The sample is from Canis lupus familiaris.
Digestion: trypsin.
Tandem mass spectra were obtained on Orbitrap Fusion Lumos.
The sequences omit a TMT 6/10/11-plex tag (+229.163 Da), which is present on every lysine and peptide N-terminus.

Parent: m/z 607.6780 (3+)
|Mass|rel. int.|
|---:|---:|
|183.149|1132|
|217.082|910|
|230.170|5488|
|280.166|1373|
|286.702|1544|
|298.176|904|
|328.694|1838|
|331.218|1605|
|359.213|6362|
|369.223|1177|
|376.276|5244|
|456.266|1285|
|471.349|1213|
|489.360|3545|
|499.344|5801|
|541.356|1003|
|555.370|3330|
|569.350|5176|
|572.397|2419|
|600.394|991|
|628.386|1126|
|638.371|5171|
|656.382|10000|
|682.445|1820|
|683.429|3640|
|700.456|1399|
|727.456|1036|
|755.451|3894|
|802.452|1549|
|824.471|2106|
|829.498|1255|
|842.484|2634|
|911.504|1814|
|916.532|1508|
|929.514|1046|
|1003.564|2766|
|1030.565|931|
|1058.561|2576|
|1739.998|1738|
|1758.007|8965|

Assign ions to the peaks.
656.38 (b4), 359.21 (b1), 230.17 (intact tag), 376.28 (y1), 569.35 (b3), 638.37 (b4-H2O), 755.45 (b5), 489.36 (y2), 842.48 (b6), 572.40 (y3-CH4SO), 824.47 (b6-H2O), 911.50 (b7-H2O), 331.22 (a1), 700.46 (y4-CH4SO), 280.17 (internal PIS-H2O), 456.27 (b2), 471.35 (y2-H2O), 628.39 (a4), 929.51 (b7), 727.46 (a5), 541.36 (a3), 298.18 (internal PIS)

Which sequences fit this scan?
EPISVSSQQM[+15.9949]LK [very strong, 99%]

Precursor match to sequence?
theoretical_mz=607.6779; error=+0.1 ppm.

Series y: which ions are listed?
y1 and y2.